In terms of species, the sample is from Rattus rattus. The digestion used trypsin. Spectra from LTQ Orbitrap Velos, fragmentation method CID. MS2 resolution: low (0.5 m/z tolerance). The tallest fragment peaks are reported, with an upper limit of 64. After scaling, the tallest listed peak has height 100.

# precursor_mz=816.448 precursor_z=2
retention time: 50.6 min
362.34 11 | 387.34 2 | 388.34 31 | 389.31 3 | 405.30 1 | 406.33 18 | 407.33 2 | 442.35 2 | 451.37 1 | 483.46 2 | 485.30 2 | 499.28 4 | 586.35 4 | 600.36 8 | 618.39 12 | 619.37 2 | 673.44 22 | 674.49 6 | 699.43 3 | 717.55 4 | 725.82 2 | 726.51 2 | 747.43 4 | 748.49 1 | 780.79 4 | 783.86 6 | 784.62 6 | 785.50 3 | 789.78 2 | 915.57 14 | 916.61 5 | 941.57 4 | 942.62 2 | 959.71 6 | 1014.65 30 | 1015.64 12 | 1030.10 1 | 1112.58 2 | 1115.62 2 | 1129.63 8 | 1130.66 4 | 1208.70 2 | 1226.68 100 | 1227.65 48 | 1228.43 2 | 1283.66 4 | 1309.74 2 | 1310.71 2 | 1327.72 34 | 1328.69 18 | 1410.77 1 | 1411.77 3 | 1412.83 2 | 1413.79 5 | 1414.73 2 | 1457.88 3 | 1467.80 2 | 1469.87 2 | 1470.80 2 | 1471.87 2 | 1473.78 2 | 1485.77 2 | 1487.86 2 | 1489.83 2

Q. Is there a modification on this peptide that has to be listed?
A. Yes. What should be reported: an iTRAQ 8-plex tag on the N-terminus.

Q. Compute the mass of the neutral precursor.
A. First m/z − 1.00728, then × 2: 1630.881 Da.

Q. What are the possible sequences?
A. (+304.21)-TPDVLESSGPAVR (secure, 99%)

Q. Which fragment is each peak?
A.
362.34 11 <?> | 387.34 2 <?> | 388.34 31 <?> | 389.31 3 <?> | 405.30 1 <?> | 406.33 18 <b1> | 407.33 2 <b1+i> | 442.35 2 <y4> | 451.37 1 <?> | 483.46 2 <?> | 485.30 2 <?> | 499.28 4 <y5> | 586.35 4 <y6> | 600.36 8 <b3-18> | 618.39 12 <b3> | 619.37 2 <b3+i> | 673.44 22 <y7> | 674.49 6 <y7+i> | 699.43 3 <b4-18> | 717.55 4 <b4> | 725.82 2 <?> | 726.51 2 <?> | 747.43 4 <?> | 748.49 1 <?> | 780.79 4 <?> | 783.86 6 <?> | 784.62 6 <?> | 785.50 3 <?> | 789.78 2 <?> | 915.57 14 <y9> | 916.61 5 <y9+i> | 941.57 4 <b6-18> | 942.62 2 <?> | 959.71 6 <b6> | 1014.65 30 <y10> | 1015.64 12 <y10+i> | 1030.10 1 <?> | 1112.58 2 <?> | 1115.62 2 <b8-18> | 1129.63 8 <y11> | 1130.66 4 <y11+i> | 1208.70 2 <y12-18> | 1226.68 100 <y12> | 1227.65 48 <y12+i> | 1228.43 2 <?> | 1283.66 4 <?> | 1309.74 2 <?> | 1310.71 2 <?> | 1327.72 34 <?> | 1328.69 18 <?> | 1410.77 1 <?> | 1411.77 3 <?> | 1412.83 2 <?> | 1413.79 5 <?> | 1414.73 2 <?> | 1457.88 3 <b12> | 1467.80 2 <?> | 1469.87 2 <?> | 1470.80 2 <?> | 1471.87 2 <?> | 1473.78 2 <?> | 1485.77 2 <?> | 1487.86 2 <?> | 1489.83 2 <?>

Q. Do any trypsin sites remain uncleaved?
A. None present.